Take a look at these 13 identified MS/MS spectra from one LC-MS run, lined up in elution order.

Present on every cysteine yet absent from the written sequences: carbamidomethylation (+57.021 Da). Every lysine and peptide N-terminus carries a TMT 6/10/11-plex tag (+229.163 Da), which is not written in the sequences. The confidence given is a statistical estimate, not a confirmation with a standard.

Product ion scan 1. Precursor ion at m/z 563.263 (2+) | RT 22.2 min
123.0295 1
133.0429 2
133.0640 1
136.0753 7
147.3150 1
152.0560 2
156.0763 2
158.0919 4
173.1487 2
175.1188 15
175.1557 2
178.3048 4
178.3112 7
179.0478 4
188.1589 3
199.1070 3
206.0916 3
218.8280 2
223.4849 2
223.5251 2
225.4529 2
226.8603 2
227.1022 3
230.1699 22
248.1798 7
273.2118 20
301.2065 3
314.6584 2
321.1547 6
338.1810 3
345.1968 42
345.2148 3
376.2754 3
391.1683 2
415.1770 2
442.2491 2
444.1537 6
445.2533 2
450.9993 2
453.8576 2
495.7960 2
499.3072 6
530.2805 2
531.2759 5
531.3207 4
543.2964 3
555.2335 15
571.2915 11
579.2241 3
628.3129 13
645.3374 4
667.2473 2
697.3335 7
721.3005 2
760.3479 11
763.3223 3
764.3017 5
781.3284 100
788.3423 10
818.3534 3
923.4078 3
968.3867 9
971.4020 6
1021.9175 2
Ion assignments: y6 (781.3284), b1 (345.1968), whole tag (230.1699), y1 (175.1188), y4 (555.2335), b4 (628.3129), a5 (760.3479), b3 (571.2915), b5 (788.3423), imm(Y) (136.0753), y2-NH3 (321.1547), internal-PEGC (444.1537), y6-NH3 (764.3017), y1-NH3 (158.0919), a3 (543.2964), y2 (338.1810), internal-PE (227.1022), y6-H2O (763.3223), internal-PE-CO (199.1070), y5-NH3 (667.2473), b2 (442.2491), imm(C(cam)) (133.0429), y6^2 (391.1683)
Suggested sequence: DPEGCYR
Assignment confidence: confident
Modifications: only the fixed ones; Protein: Cytochrome c oxidase assembly factor 7 (Coa7, Q921H9); Protein positions: 33-39

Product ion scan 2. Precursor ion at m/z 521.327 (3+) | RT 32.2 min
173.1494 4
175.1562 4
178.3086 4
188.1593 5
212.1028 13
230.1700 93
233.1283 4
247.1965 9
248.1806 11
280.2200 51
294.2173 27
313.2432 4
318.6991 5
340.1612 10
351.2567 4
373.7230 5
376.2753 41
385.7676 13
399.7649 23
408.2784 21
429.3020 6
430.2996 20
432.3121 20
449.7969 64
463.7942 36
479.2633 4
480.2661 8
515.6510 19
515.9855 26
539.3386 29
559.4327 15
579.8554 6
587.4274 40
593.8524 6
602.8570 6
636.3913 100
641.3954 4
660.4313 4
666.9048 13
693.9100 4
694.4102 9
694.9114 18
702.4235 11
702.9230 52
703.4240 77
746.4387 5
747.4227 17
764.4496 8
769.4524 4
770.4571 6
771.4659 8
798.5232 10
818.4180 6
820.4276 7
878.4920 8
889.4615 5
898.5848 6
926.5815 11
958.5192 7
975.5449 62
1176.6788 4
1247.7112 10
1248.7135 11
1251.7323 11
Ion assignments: y3 (636.3913), whole tag (230.1700), y6 (975.5449), y1 (376.2753), b1 (587.4274), b4^2 (463.7942), y2 (539.3386), b1^2 (294.2173), precursor-NH3^3 M+1 (515.9855), b3^2 (399.7649), precursor-NH3^3 (515.6510), y4-NH3 (747.4227), a1 (559.4327), internal-PN (212.1028), b4 (926.5815), internal-PNQ (340.1612), b3 (798.5232), y4 (764.4496), y5 (878.4920), y6-NH3 (958.5192), a4 (898.5848), b6^2 (593.8524), y4-H2O (746.4387), y3^2 (318.6991)
Suggested sequence: KPNQPYK
Assignment confidence: confident
Modifications: only the fixed ones; Protein: Long-chain-fatty-acid--CoA ligase 5 (Acsl5, Q8JZR0); Protein positions: 98-104

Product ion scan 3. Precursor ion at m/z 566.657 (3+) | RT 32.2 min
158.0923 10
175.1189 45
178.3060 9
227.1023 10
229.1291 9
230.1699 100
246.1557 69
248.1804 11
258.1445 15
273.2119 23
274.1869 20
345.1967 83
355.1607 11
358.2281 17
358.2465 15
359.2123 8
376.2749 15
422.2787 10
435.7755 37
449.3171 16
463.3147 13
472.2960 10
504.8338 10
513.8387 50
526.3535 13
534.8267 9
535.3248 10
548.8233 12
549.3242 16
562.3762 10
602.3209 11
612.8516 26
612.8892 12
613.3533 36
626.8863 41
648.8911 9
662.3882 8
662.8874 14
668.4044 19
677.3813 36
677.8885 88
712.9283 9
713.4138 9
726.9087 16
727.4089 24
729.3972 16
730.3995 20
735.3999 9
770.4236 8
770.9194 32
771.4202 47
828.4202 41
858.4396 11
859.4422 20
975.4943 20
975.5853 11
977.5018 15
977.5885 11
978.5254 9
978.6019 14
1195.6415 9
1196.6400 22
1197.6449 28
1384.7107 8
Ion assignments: whole tag (230.1699), b1 (345.1967), y2 (246.1557), y1 (175.1189), y7 (828.4202), b4^2 (435.7755), b7^2 M+1 (613.3533), y10^2 (677.3813), b7^2 (612.8516), b9^2 M+1 (727.4089), b9^2 (726.9087), b6^2 M+1 (549.3242), internal-PAK (526.3535), b6^2 (548.8233), internal-PEQ (355.1607), y5 (602.3209), y1-NH3 (158.0923), y2-NH3 (229.1291), b8^2 (662.3882)
Suggested sequence: DPAKPEQVEAR
Assignment confidence: confident
Modifications: only the fixed ones; Protein: Perilipin-3 (Plin3, Q9DBG5); Protein positions: 319-329

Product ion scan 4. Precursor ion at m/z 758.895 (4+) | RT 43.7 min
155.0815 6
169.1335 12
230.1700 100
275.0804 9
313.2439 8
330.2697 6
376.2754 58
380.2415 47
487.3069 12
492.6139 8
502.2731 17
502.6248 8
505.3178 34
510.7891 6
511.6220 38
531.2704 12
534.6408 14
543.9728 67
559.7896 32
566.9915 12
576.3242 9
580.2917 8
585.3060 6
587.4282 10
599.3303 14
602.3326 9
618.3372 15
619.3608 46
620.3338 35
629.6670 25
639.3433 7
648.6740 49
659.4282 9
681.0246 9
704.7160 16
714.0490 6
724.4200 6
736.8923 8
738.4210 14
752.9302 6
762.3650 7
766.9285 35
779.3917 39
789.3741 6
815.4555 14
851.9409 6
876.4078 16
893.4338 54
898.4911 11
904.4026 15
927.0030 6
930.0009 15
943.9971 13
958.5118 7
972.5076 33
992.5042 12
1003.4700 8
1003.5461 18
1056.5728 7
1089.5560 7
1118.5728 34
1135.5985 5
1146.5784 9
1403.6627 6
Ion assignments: whole tag (230.1700), b9^3 (543.9728), y1 (376.2754), y5 (893.4338), b12^3 (648.6740), b3^2 (380.2415), y3 (619.3608), y4 (779.3917), b8^3 (511.6220), b8^2 (766.9285), b6 (1118.5728), y2 (505.3178), b12^2 (972.5076), b6^2 (559.7896), b11^3 (629.6670), b5 (1003.5461), b5^2 (502.2731), y5-NH3 (876.4078), b9^2 (815.4555), b7^2 (738.4210), b11^2 (943.9971), y6 (992.5042), y2-H2O (487.3069), b1 (587.4282), b13^3 (681.0246), y8 (1146.5784), b10^3 (576.3242), internal-NC (275.0804), y3-NH3 (602.3326), b7^3 (492.6139), y4-NH3 (762.3650), y7 (1089.5560), y10 (1403.6627), b14^3 (714.0490), internal-GP (155.0815)
Suggested sequence: KGDEDDKGPPCGPVNCNEK
Assignment confidence: confident
Modifications: only the fixed ones; Protein: Proteasome activator complex subunit 1 (Psme1, P97371); Protein positions: 91-109

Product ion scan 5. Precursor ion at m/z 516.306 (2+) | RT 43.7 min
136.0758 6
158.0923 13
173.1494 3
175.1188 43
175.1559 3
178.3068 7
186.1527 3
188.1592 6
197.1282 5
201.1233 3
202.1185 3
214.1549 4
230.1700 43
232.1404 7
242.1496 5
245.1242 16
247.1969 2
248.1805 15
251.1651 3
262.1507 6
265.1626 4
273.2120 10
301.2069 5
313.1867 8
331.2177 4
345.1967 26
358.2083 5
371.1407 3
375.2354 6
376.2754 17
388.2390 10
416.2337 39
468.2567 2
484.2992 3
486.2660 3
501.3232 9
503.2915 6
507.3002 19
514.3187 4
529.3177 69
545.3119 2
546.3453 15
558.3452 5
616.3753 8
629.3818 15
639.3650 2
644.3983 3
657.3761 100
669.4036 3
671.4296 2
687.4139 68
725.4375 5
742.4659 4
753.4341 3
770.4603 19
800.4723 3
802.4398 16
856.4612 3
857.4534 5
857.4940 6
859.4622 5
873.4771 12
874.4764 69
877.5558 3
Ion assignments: b4 (657.3761), b3 (529.3177), y6 (687.4139), y1 (175.1188), whole tag (230.1700), b2 (416.2337), b1 (345.1967), b5 (770.4603), precursor-H2O^2 (507.3002), y2-NH3 (245.1242), a4 (629.3818), y1-NH3 (158.0923), a2 (388.2390), a3 (501.3232), internal-ALQ (313.1867), y5 (616.3753), b6 (857.4940), y3 (375.2354), y4 (503.2915), y2 (262.1507), y3-NH3 (358.2083), internal-LQ (242.1496), a5 (742.4659), internal-LQ-CO (214.1549), y6-H2O (669.4036), b5-NH3 (753.4341), y4-NH3 (486.2660), internal-IS (201.1233), b4-H2O (639.3650)
Suggested sequence: DALQISR
Assignment confidence: confident
Modifications: only the fixed ones

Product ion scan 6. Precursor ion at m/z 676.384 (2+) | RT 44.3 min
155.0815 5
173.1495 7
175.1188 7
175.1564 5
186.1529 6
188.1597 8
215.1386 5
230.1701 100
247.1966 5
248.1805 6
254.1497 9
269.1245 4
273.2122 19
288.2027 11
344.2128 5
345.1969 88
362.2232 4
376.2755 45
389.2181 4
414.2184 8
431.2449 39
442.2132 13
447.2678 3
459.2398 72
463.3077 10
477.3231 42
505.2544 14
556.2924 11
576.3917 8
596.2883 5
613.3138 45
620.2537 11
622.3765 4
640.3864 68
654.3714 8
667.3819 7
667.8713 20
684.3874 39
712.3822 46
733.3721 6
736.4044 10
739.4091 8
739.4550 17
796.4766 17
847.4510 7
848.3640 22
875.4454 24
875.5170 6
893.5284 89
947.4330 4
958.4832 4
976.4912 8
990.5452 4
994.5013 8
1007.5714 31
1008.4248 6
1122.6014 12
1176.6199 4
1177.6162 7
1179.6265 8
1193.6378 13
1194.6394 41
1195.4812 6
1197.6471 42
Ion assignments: whole tag (230.1701), y6 (893.5284), b1 (345.1969), b2 (459.2398), y3 (640.3864), b5 (712.3822), b4 (613.3138), y1 (376.2755), y2 (477.3231), a2 (431.2449), a5 (684.3874), y7 (1007.5714), b6 (875.4454), precursor-NH3^2 (667.8713), y5 (796.4766), y4 (739.4550), b2-NH3 (442.2132), b3 (556.2924), internal-PGV (254.1497), b7 (976.4912), precursor-H2O^2 (667.3819), a6 (847.4510), y6-H2O (875.5170), internal-PG (155.0815), b4-NH3 (596.2883), y7-NH3 (990.5452), b7-H2O (958.4832), internal-NPG (269.1245), y3-H2O (622.3765), y6^2 (447.2678)
Suggested sequence: DNPGVYTK
Assignment confidence: confident
Modifications: only the fixed ones

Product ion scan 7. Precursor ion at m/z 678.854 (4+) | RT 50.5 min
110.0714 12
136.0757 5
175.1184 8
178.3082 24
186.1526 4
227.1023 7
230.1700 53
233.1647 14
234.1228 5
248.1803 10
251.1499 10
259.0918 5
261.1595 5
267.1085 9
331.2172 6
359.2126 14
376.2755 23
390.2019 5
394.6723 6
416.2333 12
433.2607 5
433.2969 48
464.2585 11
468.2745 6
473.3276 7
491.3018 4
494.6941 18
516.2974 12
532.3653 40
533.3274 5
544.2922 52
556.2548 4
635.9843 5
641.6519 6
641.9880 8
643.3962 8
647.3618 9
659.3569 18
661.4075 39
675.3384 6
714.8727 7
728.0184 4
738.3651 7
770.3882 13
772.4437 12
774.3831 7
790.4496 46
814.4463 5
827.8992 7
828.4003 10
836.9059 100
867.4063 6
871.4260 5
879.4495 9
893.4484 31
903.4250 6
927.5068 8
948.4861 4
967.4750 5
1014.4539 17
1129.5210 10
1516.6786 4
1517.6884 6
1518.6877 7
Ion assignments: b11^2 (836.9059), whole tag (230.1700), b3 (544.2922), y2 (433.2969), y5 (790.4496), y3 (532.3653), y4 (661.4075), b12^2 (893.4484), y1 (376.2755), internal-EDGK (659.3569), b7 (1014.4539), b1 (359.2126), b5 (770.3882), y5-H2O (772.4437), a3 (516.2974), b2 (416.2333), imm(H) (110.0714), y6^2 (464.2585), internal-LH (251.1499), b11-NH3^2 (828.4003), internal-HE (267.1085), b13^3 M+1 (641.9880), y4-H2O (643.3962), y6 (927.5068), internal-PE (227.1023), b11-H2O^2 (827.8992), b9^2 (714.8727), a1 (331.2172), b13^3 (641.6519), internal-EE (259.0918)
Suggested sequence: EGQPEEDGKEDLHEEVGK
Assignment confidence: confident
Modifications: only the fixed ones; Protein: High mobility group nucleosome-binding domain-containing protein 5 (Hmgn5, Q9JL35); Protein positions: 237-254

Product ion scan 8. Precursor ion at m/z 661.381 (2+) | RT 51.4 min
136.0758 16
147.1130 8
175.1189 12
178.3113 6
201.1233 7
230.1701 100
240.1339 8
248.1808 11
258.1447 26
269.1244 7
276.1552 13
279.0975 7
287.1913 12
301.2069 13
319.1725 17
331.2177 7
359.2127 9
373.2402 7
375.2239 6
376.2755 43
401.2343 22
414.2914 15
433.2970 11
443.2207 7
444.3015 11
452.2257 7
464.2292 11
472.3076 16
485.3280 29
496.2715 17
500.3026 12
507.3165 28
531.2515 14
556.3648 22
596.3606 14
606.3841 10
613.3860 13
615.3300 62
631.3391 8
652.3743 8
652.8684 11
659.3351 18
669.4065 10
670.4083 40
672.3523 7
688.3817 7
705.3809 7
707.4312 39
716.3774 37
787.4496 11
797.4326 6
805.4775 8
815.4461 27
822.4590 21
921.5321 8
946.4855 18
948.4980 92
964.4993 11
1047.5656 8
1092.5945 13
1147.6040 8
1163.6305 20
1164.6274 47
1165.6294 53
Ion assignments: whole tag (230.1701), b4 (615.3300), y1 (376.2755), y4 (707.4312), b5 (716.3774), y2 (507.3165), b6 (815.4461), b2 (401.2343), y5 (822.4590), b7 (946.4855), a3 (472.3076), b3 (500.3026), b1 (287.1913), precursor-NH3^2 (652.8684), a6 (787.4496), y3 (606.3841), y6 (921.5321), precursor-H2O^2 (652.3743), a5 (688.3817), a2 (373.2402), b6-H2O (797.4326)
Suggested sequence: GNVDTVMK
Assignment confidence: confident
Modifications: only the fixed ones; Protein: Ectonucleotide pyrophosphatase/phosphodiesterase family member 7 (Enpp7, Q3TIW9); Protein positions: 171-178

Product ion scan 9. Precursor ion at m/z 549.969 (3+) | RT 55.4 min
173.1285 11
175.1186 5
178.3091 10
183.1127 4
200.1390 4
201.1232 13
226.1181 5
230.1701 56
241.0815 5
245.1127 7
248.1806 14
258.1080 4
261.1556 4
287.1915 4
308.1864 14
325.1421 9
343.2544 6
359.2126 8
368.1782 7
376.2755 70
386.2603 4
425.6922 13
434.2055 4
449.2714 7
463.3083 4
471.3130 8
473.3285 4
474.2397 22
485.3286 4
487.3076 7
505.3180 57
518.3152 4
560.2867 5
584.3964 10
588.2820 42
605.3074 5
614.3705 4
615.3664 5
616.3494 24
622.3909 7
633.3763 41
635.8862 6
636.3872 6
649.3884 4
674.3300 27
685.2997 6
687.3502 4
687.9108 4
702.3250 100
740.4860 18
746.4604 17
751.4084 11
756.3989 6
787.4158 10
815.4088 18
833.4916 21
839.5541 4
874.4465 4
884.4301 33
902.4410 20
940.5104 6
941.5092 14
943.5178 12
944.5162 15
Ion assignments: b4 (702.3250), y1 (376.2755), y2 (505.3180), whole tag (230.1701), b3 (588.2820), y3 (633.3763), b6-H2O (884.4301), a4 (674.3300), y3-NH3 (616.3494), b2 (474.2397), y5 (833.4916), b6 (902.4410), b5 (815.4088), y4 (746.4604), y3-H2O^2 (308.1864), internal-LS (201.1232), internal-LS-CO (173.1285), a5 (787.4158), b1 (359.2126), y2-H2O (487.3076), b4-NH3 (685.2997), a3 (560.2867), y3-H2O (615.3664), internal-LS-H2O (183.1127), a6 (874.4465), internal-QE (258.1080)
Suggested sequence: EDNNLSLQEK
Assignment confidence: confident
Modifications: only the fixed ones; Protein: Ras GTPase-activating-like protein IQGAP1 (Iqgap1, Q9JKF1); Protein positions: 1446-1455

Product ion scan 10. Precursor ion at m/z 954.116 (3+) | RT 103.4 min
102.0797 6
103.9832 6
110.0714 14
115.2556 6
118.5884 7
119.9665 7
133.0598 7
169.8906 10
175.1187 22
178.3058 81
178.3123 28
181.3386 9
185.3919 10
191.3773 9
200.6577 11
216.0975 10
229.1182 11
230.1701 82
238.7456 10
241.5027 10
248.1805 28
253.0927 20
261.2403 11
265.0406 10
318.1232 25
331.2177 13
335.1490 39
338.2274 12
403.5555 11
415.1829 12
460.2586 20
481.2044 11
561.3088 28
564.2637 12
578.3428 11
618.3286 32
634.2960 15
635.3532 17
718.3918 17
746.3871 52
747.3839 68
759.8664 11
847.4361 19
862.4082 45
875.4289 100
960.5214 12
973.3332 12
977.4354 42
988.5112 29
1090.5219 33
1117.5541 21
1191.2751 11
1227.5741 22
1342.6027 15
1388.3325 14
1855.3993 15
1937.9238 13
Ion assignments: b6 (875.4289), whole tag (230.1701), y6 (747.3839), b5 (746.3871), y7 (862.4082), y8 (977.4354), y2 (335.1490), y9 (1090.5219), b4 (618.3286), b7 (988.5112), b3 (561.3088), y2-NH3 (318.1232), y1 (175.1187), y10 (1227.5741), b8 (1117.5541), internal-DH (253.0927), b2 (460.2586), a6 (847.4361), a5 (718.3918), y11 (1342.6027), y5 (634.2960), imm(H) (110.0714), b1 (331.2177), internal-DDLA (415.1829), a7 (960.5214), internal-DHLD (481.2044), internal-LD (229.1182)
Suggested sequence: TETGQELECLQDHLDDLAVECR
Assignment confidence: confident
Modifications: only the fixed ones; Protein: Golgi apparatus protein 1 (Glg1, Q61543); Protein positions: 647-668

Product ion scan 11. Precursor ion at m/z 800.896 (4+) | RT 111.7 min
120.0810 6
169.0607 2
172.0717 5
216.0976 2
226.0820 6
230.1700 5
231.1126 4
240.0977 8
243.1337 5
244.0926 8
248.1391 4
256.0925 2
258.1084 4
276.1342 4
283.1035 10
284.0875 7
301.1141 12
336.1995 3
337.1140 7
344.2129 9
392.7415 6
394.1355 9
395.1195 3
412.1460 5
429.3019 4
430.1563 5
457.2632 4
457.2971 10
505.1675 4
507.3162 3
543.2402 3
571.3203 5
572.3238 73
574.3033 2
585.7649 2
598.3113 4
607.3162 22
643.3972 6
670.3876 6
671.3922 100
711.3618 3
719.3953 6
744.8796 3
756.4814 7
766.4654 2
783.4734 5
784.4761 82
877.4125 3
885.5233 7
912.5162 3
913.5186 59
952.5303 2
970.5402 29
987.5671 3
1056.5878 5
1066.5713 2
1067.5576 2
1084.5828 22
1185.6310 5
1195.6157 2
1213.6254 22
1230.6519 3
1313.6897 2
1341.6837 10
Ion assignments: y4 (719.3953), whole tag (230.1700), b5 (711.3618), y2 (507.3162), b14^2 (877.4125), b9^2 (585.7649), b4 (574.3033)
Suggested sequence: DGTAHPAMCLQNLDMLNEAGLPDMK
Assignment confidence: probable
Modifications: only the fixed ones; Protein: Acylcarnitine hydrolase (Ces2c, Q91WG0); Protein positions: 89-113

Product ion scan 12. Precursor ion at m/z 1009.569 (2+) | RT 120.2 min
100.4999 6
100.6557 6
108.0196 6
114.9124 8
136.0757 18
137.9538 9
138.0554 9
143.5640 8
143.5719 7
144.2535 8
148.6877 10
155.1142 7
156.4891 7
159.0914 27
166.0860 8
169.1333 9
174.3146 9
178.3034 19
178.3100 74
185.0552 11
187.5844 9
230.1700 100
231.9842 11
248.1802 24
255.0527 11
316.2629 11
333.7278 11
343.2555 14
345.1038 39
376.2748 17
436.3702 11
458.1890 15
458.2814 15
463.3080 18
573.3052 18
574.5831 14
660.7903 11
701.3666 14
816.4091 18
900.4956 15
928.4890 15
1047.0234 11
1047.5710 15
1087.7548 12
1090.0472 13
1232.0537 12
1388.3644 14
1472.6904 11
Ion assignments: whole tag (230.1700), imm(W) (159.0914), y2 (463.3080), b3 (573.3052), y1 (376.2748), b2 (458.2814), b6 (928.4890), a6 (900.4956), b1 (343.2555), b4 (701.3666)
Suggested sequence: LDDQNLVQTWLSK
Assignment confidence: confident
Modifications: only the fixed ones; Protein: Alkaline phosphatase (Alpi, F8VPQ6); Protein positions: 248-260

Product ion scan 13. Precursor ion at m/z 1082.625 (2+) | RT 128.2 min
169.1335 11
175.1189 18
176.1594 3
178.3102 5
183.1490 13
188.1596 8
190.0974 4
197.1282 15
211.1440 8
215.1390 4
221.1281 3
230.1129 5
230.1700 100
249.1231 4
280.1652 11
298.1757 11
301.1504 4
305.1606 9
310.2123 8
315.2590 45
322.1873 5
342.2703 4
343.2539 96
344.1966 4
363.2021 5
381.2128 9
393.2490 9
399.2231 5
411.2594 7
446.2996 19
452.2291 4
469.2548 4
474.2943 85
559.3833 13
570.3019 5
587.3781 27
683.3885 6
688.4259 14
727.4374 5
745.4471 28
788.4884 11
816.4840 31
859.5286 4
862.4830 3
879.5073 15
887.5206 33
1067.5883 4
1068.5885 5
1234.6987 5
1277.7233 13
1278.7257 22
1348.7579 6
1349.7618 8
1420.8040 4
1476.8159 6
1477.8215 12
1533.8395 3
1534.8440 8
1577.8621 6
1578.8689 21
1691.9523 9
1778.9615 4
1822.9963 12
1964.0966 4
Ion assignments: whole tag (230.1700), b1 (343.2539), b2 (474.2943), a1 (315.2590), b7 (887.5206), b6 (816.4840), b5 (745.4471), b3 (587.3781), a2 (446.2996), y1 (175.1189), internal-PV (197.1282), y7 (879.5073), b4 (688.4259), y11 (1277.7233), internal-PI-CO (183.1490), a3 (559.3833), a6 (788.4884), internal-PIS-H2O (280.1652), internal-PIS (298.1757), internal-PV-CO (169.1335), y2-NH3 (305.1606), internal-PI (211.1440), y12 M+1 (1349.7618), internal-PVL (310.2123), internal-TPVL (411.2594), y14 (1476.8159), y5 (683.3885), y15 (1577.8621), y12 (1348.7579), internal-PIST (399.2231), y9 M+1 (1068.5885), y2 (322.1873), internal-TGA (230.1129), b5-H2O (727.4374), y4 (570.3019), internal-TGAA (301.1504), y9 (1067.5883), a7 (859.5286), y3-NH3 (452.2291), internal-TF (249.1231), internal-IT (215.1390), y3 (469.2548), internal-TF-CO (221.1281), y7-NH3 (862.4830)
Suggested sequence: LMITGAAPISTPVLTFFR
Assignment confidence: confident
Modifications: only the fixed ones; Protein: Long-chain-fatty-acid--CoA ligase 5 (Acsl5, Q8JZR0); Protein positions: 415-432

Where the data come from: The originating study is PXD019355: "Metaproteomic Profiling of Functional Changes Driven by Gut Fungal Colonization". Taxonomy: Mus musculus. Experimental condition: material: jejunal tissue. Proteins were cut into peptides with trypsin. These are HCD spectra acquired on Orbitrap Fusion Lumos.